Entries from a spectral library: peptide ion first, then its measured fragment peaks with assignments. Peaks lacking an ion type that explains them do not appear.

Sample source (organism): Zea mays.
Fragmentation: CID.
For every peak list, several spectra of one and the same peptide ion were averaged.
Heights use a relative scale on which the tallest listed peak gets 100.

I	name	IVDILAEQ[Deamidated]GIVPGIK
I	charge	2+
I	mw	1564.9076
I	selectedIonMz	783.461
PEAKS
(328.181;66) (b3)
(342.197;11) (DIL internal)
(413.267;27) (a4)
(414.263;100) (y4)
(441.262;48) (b4)
(513.330;19) (y5)
(526.353;7) (a5)
(554.348;27) (b5)
(625.383;13) (b6)
(683.433;36) (y7)
(754.419;9) (b7)
(812.475;33) (y8)
(941.514;43) (y9)
(1012.553;80) (y10)
(1053.567;5) (b10)
(1124.651;6) (a11)
(1125.636;42) (y11)
(1152.639;5) (b11)
(1238.718;3) (y12)
(1353.748;9) (y13)
(1354.759;12) (y13 M+1)
Confidence: almost certain

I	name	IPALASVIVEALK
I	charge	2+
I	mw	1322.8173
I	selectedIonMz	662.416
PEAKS
(282.177;33) (b3)
(353.212;14) (PALA internal)
(460.267;7) (y4)
(466.297;11) (b5)
(553.321;11) (b6)
(559.333;24) (y5)
(605.863;100) (y12++)
(652.394;10) (b7)
(672.420;32) (y6)
(765.474;14) (b8)
(771.488;35) (y7)
(858.519;65) (y8)
(929.551;62) (y9)
(1042.640;27) (y10)
(1043.630;15) (y10 M+1)
(1044.643;20) (y10 M+2)
(1113.672;37) (y11)
Confidence: almost certain

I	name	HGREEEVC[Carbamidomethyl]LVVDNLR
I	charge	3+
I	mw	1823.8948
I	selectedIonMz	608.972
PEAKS
(369.655;11) (b6++)
(402.239;13) (y3)
(419.189;14) (b7++)
(499.203;59) (b8++)
(517.264;36) (y4)
(555.745;41) (b9++)
(602.956;7) (prec-H2O+++)
(603.290;9) (prec-NH3+++)
(605.277;22) (b10++)
(616.331;100) (y5)
(654.809;7) (b11++)
(715.399;96) (y6)
(738.305;28) (b6)
(828.482;44) (y7)
(837.373;32) (b7)
(844.410;19) (y14++)
(988.510;23) (y8)
(997.402;13) (b8)
(1110.485;11) (b9)
Confidence: almost certain